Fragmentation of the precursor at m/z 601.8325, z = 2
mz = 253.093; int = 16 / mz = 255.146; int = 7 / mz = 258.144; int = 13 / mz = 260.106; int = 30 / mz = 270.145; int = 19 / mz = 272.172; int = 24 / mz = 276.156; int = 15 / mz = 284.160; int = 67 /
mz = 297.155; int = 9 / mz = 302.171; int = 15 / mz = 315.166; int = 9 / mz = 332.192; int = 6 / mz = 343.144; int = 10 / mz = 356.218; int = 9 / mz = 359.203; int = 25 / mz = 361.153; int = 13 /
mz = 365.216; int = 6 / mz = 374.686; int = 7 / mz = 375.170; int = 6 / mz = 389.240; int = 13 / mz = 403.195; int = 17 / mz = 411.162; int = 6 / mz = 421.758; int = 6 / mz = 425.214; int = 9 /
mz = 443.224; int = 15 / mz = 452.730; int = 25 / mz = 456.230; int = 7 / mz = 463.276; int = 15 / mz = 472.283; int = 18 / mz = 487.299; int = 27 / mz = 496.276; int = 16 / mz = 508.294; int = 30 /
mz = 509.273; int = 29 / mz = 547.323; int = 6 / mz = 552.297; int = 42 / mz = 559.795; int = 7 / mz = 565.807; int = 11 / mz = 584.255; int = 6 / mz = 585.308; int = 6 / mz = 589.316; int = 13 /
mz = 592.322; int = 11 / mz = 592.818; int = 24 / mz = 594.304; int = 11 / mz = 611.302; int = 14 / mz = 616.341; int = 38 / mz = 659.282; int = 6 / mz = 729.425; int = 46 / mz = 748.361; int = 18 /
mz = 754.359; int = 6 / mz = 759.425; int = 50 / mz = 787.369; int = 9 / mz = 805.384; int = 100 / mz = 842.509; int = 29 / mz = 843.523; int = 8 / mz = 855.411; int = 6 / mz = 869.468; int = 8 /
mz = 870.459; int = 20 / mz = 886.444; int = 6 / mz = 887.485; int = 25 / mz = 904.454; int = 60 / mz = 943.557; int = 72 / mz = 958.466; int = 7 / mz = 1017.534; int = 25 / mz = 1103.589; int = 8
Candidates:
  VC[+57.0215]TLLEKPSR (confident, 98%)
Modifications: carbamidomethylation on C2
Elemental formula: C51H91N15O16S
Precursor error: +1.3 ppm
Bond coverage: 7 of 9
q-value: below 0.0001
Precursor neutral mass: 1201.650 Da
Peak labels: b2 260.106, b3-H2O 343.144, internal LLE 356.218, y3 359.203, b3 361.153, y6 2+ 365.216, internal C[+57.0215]TL 375.170, y7 2+ 421.758, b4-H2O 456.230, y8-H2O 2+ 463.276, y8 2+ 472.283, y4 487.299, y9 2+ 552.297, y5 616.341, y6 729.425, y7 842.509, y8 943.557, y9 1103.589

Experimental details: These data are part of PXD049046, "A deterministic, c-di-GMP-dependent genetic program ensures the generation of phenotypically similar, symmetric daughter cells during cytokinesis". The material is from Myxococcus xanthus. Sample details: material: cells; treatment: biotin 100 µM and cephalexin 35 µg/ml; time: 4 h; medium: 1% CTT liquid medium; extract: streptavidin enrichment of biotinylated proteins, on-bead tryptic digest. The proteins had been digested by trypsin. The mass spectrometer used was Orbitrap Exploris 480, with HCD as the fragmentation method.